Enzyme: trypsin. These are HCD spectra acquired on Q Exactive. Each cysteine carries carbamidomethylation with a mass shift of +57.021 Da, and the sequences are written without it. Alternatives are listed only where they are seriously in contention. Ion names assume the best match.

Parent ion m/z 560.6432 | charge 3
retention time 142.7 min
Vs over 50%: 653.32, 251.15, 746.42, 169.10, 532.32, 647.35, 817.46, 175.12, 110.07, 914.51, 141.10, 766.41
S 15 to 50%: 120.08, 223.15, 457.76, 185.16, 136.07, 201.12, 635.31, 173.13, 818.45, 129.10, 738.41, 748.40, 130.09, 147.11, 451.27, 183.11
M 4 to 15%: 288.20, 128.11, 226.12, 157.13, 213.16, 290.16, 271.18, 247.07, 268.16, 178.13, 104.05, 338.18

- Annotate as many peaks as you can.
  175.12 is y1, 288.20 is y2, 532.32 is y4, 647.35 is y5, 746.42 is y6, 817.46 is y7, 914.51 is y8, 457.76 is y8^2, 251.15 is b2, 338.18 is b3, 451.27 is b4, 653.32 is b6, 766.41 is b7, 271.18 is y2-NH3, 635.31 is b6-H2O, 748.40 is b7-H2O, 223.15 is a2, 738.41 is a7, 141.10 is int PA-CO, 169.10 is int PA, 173.13 is int LS-CO, 183.11 is int LS-H2O, 201.12 is int LS, 247.07 is int DM, 268.16 is int PAV, 104.05 is imm(M), 110.07 is imm(H)

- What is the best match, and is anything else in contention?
  HLSLSDLPAVDMLIR
Estimated confidence: 99%
Runners-up: none found

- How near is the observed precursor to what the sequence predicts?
  Calculated m/z: 560.6432; error: +0.1 ppm.

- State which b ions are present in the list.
  b2, b3, b4, b6 and b7.

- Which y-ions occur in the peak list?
  y1, y2, y4, y5, y6, y7 and y8.